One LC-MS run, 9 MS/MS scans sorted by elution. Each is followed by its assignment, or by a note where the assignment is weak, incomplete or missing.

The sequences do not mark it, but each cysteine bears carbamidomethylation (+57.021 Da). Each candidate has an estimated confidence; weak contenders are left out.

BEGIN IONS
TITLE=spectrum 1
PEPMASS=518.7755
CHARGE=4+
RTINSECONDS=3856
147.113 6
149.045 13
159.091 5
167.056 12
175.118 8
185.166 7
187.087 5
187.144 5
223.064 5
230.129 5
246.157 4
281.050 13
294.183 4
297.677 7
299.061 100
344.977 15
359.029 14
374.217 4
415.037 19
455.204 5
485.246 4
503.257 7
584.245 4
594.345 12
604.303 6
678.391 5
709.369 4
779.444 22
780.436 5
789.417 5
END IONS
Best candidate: M[+15.9949]GHIELKAPVSHIWYFK
Reliability: 0.90
Mods: oxidation on M1
Backbone bonds with an ion: 4 of 16
Taxon: Streptococcus mutans
Annotated peaks: 147.113 y1+; 159.091 W immonium; 294.183 y2+; 455.204 b4+; 584.245 b5+

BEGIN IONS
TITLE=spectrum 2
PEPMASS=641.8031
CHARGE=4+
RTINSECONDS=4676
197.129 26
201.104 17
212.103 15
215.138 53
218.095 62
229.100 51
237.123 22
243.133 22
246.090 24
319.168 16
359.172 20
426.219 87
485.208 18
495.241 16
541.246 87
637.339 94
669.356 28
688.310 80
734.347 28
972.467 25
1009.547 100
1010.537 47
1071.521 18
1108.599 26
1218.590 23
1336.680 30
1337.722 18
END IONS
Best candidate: not identified

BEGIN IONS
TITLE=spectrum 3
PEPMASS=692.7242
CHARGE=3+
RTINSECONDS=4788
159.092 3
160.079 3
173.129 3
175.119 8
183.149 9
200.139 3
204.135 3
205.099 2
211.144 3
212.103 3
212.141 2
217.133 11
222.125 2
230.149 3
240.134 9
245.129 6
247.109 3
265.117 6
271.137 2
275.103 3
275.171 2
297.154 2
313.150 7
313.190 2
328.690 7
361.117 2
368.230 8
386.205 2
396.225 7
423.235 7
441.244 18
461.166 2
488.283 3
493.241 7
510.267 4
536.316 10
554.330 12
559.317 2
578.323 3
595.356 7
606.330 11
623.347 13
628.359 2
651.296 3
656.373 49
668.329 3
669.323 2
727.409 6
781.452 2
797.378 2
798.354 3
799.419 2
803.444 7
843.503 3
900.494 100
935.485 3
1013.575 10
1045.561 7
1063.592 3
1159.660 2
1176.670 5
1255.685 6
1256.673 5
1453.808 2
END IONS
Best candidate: [-17.0265]-QKGVNIPNTKIPFPALAER
Reliability: 0.99
Mods: cyclisation to pyroglutamate on the N-terminus
Backbone bonds with an ion: 13 of 18
Taxon: Streptococcus mutans
Annotated peaks: 175.119 y1+; 183.149 int. IP-CO; 211.144 int. IP; 212.103 int. PN; 212.141 a2+; 217.133 int. PF-CO; 222.125 b2-H2O+; 230.149 int. TK; 240.134 b2+; 245.129 int. PF; 271.137 int. GVN; 297.154 b3+; 313.150 int. PNT; 328.690 y6++; 368.230 a4+; 396.225 b4+; 441.244 int. PNTK; 488.283 y4+; 493.241 b5-NH3+; 510.267 b5+; 554.330 int. PNTKI; 559.317 y5+; 595.356 a6+; 606.330 b6-NH3+; 623.347 b6+; 628.359 b12-H2O++; 656.373 y6+; 727.409 y13++; 803.444 y7+; 900.494 y8+; 935.485 b9+; 1013.575 y9+; 1045.561 b10-H2O+; 1063.592 b10+; 1159.660 b11-NH3+; 1176.670 b11+; 1453.808 y13+

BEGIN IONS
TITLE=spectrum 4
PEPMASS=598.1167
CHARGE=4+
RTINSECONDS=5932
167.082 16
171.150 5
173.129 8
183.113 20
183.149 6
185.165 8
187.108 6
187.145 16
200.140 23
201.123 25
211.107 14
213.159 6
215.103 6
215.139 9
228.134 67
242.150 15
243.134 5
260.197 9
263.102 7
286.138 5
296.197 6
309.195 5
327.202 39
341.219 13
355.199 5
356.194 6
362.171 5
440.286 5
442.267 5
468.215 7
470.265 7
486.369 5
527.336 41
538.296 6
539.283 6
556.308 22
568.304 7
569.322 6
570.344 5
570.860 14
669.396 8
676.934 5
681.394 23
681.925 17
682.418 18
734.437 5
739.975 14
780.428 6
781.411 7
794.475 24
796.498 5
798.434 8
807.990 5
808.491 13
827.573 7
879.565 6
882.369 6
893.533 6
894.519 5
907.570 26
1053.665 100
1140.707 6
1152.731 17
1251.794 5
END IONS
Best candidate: no peptide assigned

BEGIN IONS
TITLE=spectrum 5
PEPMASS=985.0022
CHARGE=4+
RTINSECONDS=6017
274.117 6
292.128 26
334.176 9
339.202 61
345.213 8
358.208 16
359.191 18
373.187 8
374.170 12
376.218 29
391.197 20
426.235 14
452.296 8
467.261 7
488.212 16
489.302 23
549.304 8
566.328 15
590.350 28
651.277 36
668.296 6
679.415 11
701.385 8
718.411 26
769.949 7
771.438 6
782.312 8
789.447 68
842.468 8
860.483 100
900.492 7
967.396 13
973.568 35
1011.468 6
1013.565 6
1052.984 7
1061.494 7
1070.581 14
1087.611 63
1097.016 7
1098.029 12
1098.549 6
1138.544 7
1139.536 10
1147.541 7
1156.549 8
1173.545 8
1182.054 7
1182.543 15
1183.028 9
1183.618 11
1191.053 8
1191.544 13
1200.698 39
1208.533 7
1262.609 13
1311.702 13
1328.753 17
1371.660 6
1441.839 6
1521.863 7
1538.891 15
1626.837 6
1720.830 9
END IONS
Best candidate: QYVNYMNAQLGIHQTYNTATSPLQLNLAAQTIQTK
Reliability: 0.90
Mods: none
Backbone bonds with an ion: 15 of 34
Taxon: Streptococcus mutans
Annotated peaks: 274.117 b2-H2O+; 292.128 b2+; 339.202 int. PLQ; 358.208 y3-H2O+; 359.191 y3-NH3+; 373.187 b3-H2O+; 374.170 b3-NH3+; 376.218 y3+; 391.197 b3+; 426.235 int. SPLQ; 488.212 b4-NH3+; 489.302 y4+; 566.328 int. PLQLN; 590.350 y5+; 651.277 b5-NH3+; 679.415 int. PLQLNL; 701.385 y6-NH3+; 718.411 y6+; 769.949 y14++; 771.438 y7-H2O+; 782.312 b6-NH3+; 789.447 y7+; 842.468 y8-H2O+; 860.483 y8+; 967.396 b8-NH3+; 973.568 y9+; 1011.468 b17-NH3++; 1061.494 b18-H2O++; 1070.581 y10-NH3+; 1087.611 y10+; 1097.016 b19-H2O++; 1147.541 b20-H2O++; 1156.549 b20++; 1191.053 b21-H2O++; 1191.544 b21-NH3++; 1200.698 y11+; 1208.533 b10-NH3+; 1328.753 y12+; 1441.839 y13+; 1521.863 y14-NH3+; 1538.891 y14+; 1626.837 y30-NH3++

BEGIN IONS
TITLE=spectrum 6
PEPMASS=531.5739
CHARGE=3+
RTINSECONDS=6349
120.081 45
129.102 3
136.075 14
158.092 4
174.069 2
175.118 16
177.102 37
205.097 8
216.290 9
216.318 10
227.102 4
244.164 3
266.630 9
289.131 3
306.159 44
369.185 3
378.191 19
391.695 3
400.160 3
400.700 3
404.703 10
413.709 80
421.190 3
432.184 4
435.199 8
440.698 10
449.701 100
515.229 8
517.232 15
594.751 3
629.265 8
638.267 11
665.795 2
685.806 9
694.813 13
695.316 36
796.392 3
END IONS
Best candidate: no confident match

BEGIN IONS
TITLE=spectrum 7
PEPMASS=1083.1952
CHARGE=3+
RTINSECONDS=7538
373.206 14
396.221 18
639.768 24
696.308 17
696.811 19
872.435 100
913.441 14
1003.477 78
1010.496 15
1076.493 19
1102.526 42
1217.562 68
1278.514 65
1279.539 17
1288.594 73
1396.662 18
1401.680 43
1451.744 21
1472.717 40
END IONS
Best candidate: IPGQPSDYSEGM[+15.9949]IASLLALADVMPTGYHAAR
Reliability: 0.90
Mods: oxidation on M12
Backbone bonds with an ion: 9 of 30
Taxon: Streptococcus mutans
Annotated peaks: 396.221 b4+; 872.435 y8+; 1003.477 y9+; 1102.526 y10+; 1217.562 y11+; 1278.514 b12+; 1288.594 y12+; 1401.680 y13+; 1472.717 y14+

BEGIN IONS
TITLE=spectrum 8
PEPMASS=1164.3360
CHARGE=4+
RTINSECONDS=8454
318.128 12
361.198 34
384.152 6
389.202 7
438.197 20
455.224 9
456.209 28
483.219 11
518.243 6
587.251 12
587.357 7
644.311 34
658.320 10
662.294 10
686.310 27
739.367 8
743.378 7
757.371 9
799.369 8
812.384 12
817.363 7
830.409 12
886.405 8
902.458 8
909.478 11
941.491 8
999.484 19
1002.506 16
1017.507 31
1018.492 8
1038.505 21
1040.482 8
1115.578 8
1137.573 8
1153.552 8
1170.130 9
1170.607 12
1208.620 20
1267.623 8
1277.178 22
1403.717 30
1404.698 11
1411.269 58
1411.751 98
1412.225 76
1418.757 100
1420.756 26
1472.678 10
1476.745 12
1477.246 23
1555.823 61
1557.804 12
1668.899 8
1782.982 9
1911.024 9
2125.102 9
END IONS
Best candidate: unidentified

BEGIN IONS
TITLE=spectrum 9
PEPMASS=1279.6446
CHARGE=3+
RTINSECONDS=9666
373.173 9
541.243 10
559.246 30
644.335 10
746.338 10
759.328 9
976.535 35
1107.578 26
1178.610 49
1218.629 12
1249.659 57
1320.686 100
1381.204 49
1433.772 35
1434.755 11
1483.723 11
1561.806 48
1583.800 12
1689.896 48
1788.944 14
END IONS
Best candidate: WGISDIEAGFPAASPDSFEAVKQIAAAMTTTAVSGLAR
Reliability: 0.60
Close rivals: other (0.40)
Annotated peaks: 541.243 b5-H2O+; 559.246 b5+; 976.535 y10+; 1107.578 y11+; 1178.610 y12+; 1249.659 y13+; 1320.686 y14+; 1381.204 y28++; 1433.772 y15+; 1561.806 y16+

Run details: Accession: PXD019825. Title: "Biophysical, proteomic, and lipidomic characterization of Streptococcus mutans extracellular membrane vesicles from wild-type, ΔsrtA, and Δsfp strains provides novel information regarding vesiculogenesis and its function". The sample originates from Streptococcus mutans serotype C. Sample conditions: material: cytoplasmic membrane; medium: Terleckyj defined medium; genotype: sfp deletion. Digestion: trypsin. Recorded on Q Exactive HF.